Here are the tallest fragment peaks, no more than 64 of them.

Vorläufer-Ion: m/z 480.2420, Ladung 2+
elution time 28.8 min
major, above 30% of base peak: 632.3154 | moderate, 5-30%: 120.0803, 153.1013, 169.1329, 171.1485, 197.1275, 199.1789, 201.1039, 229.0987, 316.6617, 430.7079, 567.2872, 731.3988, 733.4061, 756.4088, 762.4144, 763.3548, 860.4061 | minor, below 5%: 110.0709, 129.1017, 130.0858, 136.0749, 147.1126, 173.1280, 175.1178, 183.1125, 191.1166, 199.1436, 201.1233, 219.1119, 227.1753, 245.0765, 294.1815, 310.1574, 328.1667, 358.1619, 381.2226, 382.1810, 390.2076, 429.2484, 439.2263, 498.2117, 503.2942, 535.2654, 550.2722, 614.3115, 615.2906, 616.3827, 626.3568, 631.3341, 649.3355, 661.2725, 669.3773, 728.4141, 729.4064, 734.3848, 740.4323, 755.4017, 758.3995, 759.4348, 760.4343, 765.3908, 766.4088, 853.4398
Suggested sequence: VPMPSC[Carbamidomethyl]LR, very strong, 99%
Modified residues: carbamidomethylation on C6
Calculated mass: 958.4728 Da
Neutral mass: 958.469 Da
Order taken from the database: S5-L7
What each peak is:
y5	632.3154
y6	763.3548
int. PM-CO	201.1039
y7^2	430.7079
int. PM	229.0987
b2	197.1275
y7	860.4061
y5^2	316.6617
a2	169.1329
y1	175.1178
y4	535.2654
y6^2	382.1810
b3	328.1667
b3-H2O	310.1574
y5-NH3	615.2906

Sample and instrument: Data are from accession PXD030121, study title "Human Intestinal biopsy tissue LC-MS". Sample source (organism): Homo sapiens. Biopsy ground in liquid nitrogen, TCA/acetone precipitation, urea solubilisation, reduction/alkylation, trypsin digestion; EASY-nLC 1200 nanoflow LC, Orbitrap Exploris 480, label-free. The sample: material: colon biopsy tissue; clinical group: severe ulcerative colitis; treatment: none (no infliximab history). Proteins were cut into peptides with trypsin. The instrument in this experiment was Orbitrap Exploris 480; ions were fragmented by HCD.